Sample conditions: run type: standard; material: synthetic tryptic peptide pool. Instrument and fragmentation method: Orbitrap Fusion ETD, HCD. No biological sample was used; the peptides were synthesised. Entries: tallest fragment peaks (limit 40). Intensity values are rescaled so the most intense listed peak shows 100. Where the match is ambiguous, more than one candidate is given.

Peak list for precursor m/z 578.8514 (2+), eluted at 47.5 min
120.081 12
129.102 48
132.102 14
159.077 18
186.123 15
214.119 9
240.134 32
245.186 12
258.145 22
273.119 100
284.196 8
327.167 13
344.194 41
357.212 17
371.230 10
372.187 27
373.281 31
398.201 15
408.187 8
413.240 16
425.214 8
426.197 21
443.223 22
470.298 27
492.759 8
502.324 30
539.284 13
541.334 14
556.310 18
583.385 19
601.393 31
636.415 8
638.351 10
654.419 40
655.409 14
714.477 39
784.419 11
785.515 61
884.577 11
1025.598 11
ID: TGNVALVEKLL
Chance of being right: 0.99
Chemical formula: C52H93N13O16 | Intensity explained: 80% | Bonds covered: 9 of 10 | Observed mass: 1155.688 Da | Residues the ladder does not order: T1-G2
Fragment ions:
b3	273.119
y7	785.515
a4	344.194
y6	714.477
internal-EK-H2O	240.134
y5	601.393
y3	373.281
y4	502.324
internal-LVEK	470.298
b4	372.187
internal-EK	258.145
b5	443.223
b5-NH3	426.197
y5-H2O	583.385
b6	556.310
b2	159.077
internal-VEK	357.212
internal-ALVE	413.240
internal-NV-CO	186.123
y1	132.102
b6-NH3	539.284
y2	245.186
y8	884.577
b10	1025.598
b8	784.419
internal-EKL	371.230
b7-NH3	638.351
internal-NV	214.119
internal-VAL	284.196
b5-H2O	425.214